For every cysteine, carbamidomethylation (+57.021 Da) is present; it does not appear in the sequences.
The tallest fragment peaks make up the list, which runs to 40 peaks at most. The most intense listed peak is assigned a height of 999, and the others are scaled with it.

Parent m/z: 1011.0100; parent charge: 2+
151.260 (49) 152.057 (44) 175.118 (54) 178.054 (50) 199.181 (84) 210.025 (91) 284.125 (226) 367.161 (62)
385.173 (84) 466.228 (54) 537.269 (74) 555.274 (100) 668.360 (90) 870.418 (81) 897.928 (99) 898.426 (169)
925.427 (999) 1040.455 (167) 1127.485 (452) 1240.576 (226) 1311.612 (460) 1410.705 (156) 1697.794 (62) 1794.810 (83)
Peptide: LLPDATVAISDPSWENHR
Estimated confidence: almost certain, 99%
Alternative assignments: -
Molecular formula: C89H137N25O29
Calculated monoisotopic mass: 2020.0014 Da
Precursor error: +2.0 ppm
Explained intensity: 79%
Cleavages seen: 9 of 17
Precursor neutral mass: 2020.005 Da
Fragment annotation:
| m/z | ion |
|---|---|
| 175.12 | y1 |
| 199.18 | a2 |
| 284.13 | PDA internal |
| 385.17 | PDAT internal |
| 555.27 | y4 |
| 897.93 | y16++ |
| 898.43 | y16++ M+1 |
| 925.43 | y7 |
| 1040.46 | y8 |
| 1127.49 | y9 |
| 1240.58 | y10 |
| 1311.61 | y11 |
| 1697.79 | y15 |

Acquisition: The sample comes from Pseudomonas aeruginosa PAO1. Sample conditions: strain: PAO1; material: cell lysate; medium: iron-starvation medium. The peptides result from digestion with trypsin. Instrument used: Q Exactive.